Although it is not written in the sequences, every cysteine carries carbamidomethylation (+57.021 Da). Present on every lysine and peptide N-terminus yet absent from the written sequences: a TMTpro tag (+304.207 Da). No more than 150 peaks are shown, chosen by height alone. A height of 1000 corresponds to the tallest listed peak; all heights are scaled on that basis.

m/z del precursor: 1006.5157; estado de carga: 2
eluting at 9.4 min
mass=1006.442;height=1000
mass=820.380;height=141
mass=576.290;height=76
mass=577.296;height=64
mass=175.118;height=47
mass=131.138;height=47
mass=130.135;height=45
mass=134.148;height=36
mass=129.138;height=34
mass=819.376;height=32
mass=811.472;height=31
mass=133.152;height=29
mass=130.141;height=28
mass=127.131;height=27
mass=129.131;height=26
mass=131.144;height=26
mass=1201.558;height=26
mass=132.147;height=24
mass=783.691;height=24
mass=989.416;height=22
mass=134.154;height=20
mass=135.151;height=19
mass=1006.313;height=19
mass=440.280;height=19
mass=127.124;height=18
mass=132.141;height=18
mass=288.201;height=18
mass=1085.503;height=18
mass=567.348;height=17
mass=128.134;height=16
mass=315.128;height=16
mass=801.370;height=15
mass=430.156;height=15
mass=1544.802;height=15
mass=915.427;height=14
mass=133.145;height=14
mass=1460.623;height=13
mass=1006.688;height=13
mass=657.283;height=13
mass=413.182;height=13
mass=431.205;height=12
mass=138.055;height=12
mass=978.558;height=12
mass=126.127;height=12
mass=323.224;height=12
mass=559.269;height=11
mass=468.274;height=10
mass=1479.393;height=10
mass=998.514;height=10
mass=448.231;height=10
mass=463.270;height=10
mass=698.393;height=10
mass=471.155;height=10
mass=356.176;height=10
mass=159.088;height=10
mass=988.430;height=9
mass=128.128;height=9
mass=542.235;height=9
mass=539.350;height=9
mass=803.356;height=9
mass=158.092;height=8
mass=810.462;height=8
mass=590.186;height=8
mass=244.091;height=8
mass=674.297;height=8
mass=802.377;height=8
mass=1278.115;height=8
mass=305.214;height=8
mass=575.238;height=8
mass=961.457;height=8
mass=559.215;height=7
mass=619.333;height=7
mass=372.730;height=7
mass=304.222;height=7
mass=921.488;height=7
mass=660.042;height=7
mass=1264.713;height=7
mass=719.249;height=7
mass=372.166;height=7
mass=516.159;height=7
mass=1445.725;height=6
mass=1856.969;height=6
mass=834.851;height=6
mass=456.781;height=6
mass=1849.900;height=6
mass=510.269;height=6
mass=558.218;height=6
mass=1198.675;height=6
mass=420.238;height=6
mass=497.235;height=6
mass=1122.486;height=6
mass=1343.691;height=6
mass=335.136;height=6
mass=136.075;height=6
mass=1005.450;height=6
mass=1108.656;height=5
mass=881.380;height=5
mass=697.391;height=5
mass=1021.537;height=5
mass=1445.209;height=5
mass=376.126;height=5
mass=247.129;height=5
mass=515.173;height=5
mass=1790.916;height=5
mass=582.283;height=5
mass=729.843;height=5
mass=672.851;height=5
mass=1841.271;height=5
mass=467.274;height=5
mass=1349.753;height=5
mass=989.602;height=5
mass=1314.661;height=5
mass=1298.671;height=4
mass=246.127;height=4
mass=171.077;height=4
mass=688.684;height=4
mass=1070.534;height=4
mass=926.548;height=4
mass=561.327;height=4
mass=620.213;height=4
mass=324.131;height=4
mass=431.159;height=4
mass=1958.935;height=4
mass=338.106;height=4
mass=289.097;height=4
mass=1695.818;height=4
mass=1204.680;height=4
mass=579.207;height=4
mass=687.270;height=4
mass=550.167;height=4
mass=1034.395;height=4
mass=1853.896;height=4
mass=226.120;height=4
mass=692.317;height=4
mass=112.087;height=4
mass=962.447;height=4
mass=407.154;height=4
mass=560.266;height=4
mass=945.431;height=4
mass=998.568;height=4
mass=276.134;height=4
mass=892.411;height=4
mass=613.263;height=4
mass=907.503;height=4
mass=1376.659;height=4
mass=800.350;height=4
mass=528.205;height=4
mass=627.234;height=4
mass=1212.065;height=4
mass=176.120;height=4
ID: YVMLPVADQDQCIR (almost certain, 99%)
PTMs: only the fixed ones
Theoretical neutral mass: 2011.0192 Da
Bonds covered: 9 of 13
Protein match: Haptoglobin (HP, P00738)
Location: 298-311
Measured neutral mass: 2011.017 Da
Marked peaks: 112.087 -> immonium R-NH3, 126.127 -> tag reporter, 127.124 -> tag reporter, 127.131 -> tag reporter, 128.128 -> tag reporter, 128.134 -> tag reporter, 129.131 -> tag reporter, 129.138 -> tag reporter, 130.135 -> tag reporter, 130.141 -> tag reporter, 131.138 -> tag reporter, 131.144 -> tag reporter, 132.141 -> tag reporter, 132.147 -> tag reporter, 133.145 -> tag reporter, 133.152 -> tag reporter, 134.148 -> tag reporter, 134.154 -> tag reporter, 135.151 -> tag reporter, 136.075 -> immonium Y, 158.092 -> y1-NH3, 175.118 -> y1, 176.120 -> y1 isotope, 288.201 -> y2, 305.214 -> whole tag, 315.128 -> int(ADQ), 430.156 -> int(ADQD), 431.159 -> int(ADQD) isotope, 431.205 -> y3-NH3, 440.280 -> a1, 448.231 -> y3, 468.274 -> b1, 539.350 -> a2, 559.269 -> y4-NH3, 567.348 -> b2, 576.290 -> y4, 674.297 -> y5-NH3, 698.393 -> b3, 801.370 -> y6-H2O, 802.377 -> y6-H2O isotope, 811.472 -> b4, 819.376 -> y6, 988.430 -> y8-NH3, 1201.558 -> y10, 1314.661 -> y11

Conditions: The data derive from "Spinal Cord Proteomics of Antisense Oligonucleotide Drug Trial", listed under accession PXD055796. The sample under study is from Homo sapiens. The sample: run type: fraction series; material: spinal cord tissue; extract: high-pH reversed-phase peptide fraction; fraction: 87. The digestion used trypsin. The spectra come from Orbitrap Astral, and fragmentation was by HCD.